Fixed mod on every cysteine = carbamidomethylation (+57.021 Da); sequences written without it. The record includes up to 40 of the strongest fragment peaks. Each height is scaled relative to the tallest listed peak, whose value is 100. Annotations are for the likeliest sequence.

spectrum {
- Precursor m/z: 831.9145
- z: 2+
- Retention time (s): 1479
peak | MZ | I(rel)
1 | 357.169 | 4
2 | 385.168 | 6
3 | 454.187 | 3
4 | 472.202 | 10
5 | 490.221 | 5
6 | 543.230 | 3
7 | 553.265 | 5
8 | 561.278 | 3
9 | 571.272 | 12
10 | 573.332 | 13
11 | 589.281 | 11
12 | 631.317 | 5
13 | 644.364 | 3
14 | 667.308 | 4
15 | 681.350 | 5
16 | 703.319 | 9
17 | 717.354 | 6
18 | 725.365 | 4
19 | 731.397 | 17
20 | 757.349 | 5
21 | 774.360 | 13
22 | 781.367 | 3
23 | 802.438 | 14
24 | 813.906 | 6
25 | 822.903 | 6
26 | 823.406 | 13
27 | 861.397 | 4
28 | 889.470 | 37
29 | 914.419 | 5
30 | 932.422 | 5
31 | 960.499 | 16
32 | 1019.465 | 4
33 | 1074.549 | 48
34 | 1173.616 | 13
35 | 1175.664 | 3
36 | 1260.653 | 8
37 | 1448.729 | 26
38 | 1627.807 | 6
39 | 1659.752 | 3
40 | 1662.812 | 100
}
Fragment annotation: 385.168 b4-H2O; 472.202 b5-H2O; 490.221 b5; 571.272 b6-H2O; 573.332 y5; 589.281 b6; 644.364 y6; 681.350 y14 2+; 703.319 b7; 731.397 y7; 774.360 b8; 802.438 y8; 822.903 parent-H2O 2+; 823.406 parent-NH3 2+; 861.397 b9; 889.470 y9; 914.419 b10-H2O; 932.422 b10; 960.499 y10; 1019.465 b11; 1074.549 y11; 1173.616 y12; 1260.653 y13; 1448.729 y15; 1662.812 parent
Sequence: DVSTSVNASASAAEVVR (confidence 99%)
Formula: C67H115N21O28 | Monoisotopic mass: 1661.8220 Da | Source protein: F-actin-capping protein subunit alpha (PDIGIT_LOCUS5241, A0A9W4U9P4) | Position in protein: 196-212 | Neutral mass: 1661.814 Da | Order not shown by the fragments: D1-V2, A13-R17

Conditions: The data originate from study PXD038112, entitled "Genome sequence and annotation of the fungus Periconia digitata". The material is from Periconia digitata. Sample details: strain: Y3 (CNCM I-4278); material: mycelium. Cleavage enzyme: trypsin. Spectra were acquired on timsTOF Pro.